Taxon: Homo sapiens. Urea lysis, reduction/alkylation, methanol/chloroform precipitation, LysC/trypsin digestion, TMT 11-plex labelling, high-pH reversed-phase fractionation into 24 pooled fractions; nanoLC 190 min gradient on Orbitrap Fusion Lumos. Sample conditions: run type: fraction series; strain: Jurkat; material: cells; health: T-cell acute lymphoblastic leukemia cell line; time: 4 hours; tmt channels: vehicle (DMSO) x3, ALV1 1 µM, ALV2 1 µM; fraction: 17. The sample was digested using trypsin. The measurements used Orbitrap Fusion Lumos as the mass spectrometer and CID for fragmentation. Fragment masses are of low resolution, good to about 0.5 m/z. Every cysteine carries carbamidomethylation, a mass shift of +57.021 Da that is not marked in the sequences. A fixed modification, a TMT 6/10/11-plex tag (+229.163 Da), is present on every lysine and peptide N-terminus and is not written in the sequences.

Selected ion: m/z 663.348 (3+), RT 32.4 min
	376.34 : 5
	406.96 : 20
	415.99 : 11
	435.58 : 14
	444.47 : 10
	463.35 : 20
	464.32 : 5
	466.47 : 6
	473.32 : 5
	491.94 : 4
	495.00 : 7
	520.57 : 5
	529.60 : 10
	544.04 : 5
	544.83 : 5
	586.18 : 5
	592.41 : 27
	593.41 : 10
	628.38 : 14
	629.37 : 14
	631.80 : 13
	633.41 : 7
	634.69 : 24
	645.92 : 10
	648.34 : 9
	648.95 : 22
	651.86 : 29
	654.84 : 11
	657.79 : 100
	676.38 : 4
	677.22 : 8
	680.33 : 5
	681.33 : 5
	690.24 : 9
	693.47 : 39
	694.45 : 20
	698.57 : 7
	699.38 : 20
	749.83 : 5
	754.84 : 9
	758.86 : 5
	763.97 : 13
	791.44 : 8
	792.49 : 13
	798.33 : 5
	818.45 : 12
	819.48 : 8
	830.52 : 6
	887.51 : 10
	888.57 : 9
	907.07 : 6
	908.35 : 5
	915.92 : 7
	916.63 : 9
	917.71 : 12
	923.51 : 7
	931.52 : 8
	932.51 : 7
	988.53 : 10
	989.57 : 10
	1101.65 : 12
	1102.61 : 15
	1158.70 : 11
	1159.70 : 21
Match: NECGQLGLGHTESK, 0.99
Calculated mass: 1987.0199 Da
Matched intensity: 46%
Cleavages seen: 11 of 13
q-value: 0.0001
Source protein: E3 ISG15--protein ligase HERC5 (HERC5, Q9UII4)
Organism: Homo sapiens
Matched peaks:
	376.34 : 5 y1
	406.96 : 20 unassigned
	415.99 : 11 y5++
	435.58 : 14 unassigned
	444.47 : 10 y6++
	463.35 : 20 y2
	464.32 : 5 y2 M+1
	466.47 : 6 unassigned
	473.32 : 5 b2
	491.94 : 4 y7-H2O++
	495.00 : 7 b7++
	520.57 : 5 unassigned
	529.60 : 10 y8++
	544.04 : 5 unassigned
	544.83 : 5 unassigned
	586.18 : 5 y9++
	592.41 : 27 y3
	593.41 : 10 y3 M+1
	628.38 : 14 unassigned
	629.37 : 14 unassigned
	631.80 : 13 unassigned
	633.41 : 7 b3
	634.69 : 24 unassigned
	645.92 : 10 unassigned
	648.34 : 9 b10++
	648.95 : 22 unassigned
	651.86 : 29 unassigned
	654.84 : 11 unassigned
	657.79 : 100 p-H2O+++
	676.38 : 4 y4-NH3
	677.22 : 8 unassigned
	680.33 : 5 unassigned
	681.33 : 5 unassigned
	690.24 : 9 unassigned
	693.47 : 39 y4
	694.45 : 20 y4 M+1
	698.57 : 7 unassigned
	699.38 : 20 unassigned
	749.83 : 5 unassigned
	754.84 : 9 unassigned
	758.86 : 5 unassigned
	763.97 : 13 unassigned
	791.44 : 8 unassigned
	792.49 : 13 unassigned
	798.33 : 5 unassigned
	818.45 : 12 b5
	819.48 : 8 unassigned
	830.52 : 6 y5
	887.51 : 10 y6
	888.57 : 9 unassigned
	907.07 : 6 unassigned
	908.35 : 5 unassigned
	915.92 : 7 unassigned
	916.63 : 9 unassigned
	917.71 : 12 unassigned
	923.51 : 7 unassigned
	931.52 : 8 b6
	932.51 : 7 unassigned
	988.53 : 10 b7
	989.57 : 10 unassigned
	1101.65 : 12 b8
	1102.61 : 15 unassigned
	1158.70 : 11 b9
	1159.70 : 21 unassigned